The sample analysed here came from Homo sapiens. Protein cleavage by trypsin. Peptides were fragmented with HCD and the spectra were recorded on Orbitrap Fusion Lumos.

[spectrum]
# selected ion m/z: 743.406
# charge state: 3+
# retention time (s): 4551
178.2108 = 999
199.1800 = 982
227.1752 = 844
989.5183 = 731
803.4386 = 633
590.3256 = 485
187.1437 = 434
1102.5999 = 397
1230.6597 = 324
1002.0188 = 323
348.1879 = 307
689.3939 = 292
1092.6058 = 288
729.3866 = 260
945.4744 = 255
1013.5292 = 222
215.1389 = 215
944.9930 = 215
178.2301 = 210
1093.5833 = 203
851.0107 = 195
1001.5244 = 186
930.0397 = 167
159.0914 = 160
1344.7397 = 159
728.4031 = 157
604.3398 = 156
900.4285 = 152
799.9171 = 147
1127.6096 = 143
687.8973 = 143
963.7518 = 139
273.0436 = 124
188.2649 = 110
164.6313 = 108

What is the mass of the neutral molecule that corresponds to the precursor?
Multiplying (m/z − 1.00728) by 3 gives a neutral mass of 2227.196 Da.

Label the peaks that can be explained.
348.1879 [y3], 590.3256 [y4], 689.3939 [y5], 803.4386 [y6], 989.5183 [y7], 1102.5999 [y8], 1230.6597 [y9], 1001.5244 [y17 2+], 227.1752 [b2], 799.9171 [y13-NH3 2+], 199.1800 [a2], 159.0914 [W immonium], 1002.0188 [y17 2+ iso1]

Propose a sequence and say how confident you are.
ILLGSEQGSLQLWNVK(gg)SNK
How sure: confident, 99%

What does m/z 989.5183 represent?
That's y7 at m/z 989.5183, in other words the last 7 residues (WNVKSNK), charge 1+.

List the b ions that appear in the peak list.
b2.

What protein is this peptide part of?
WD repeat-containing protein 36 (WDR36, Q8NI36), residues 164 to 182.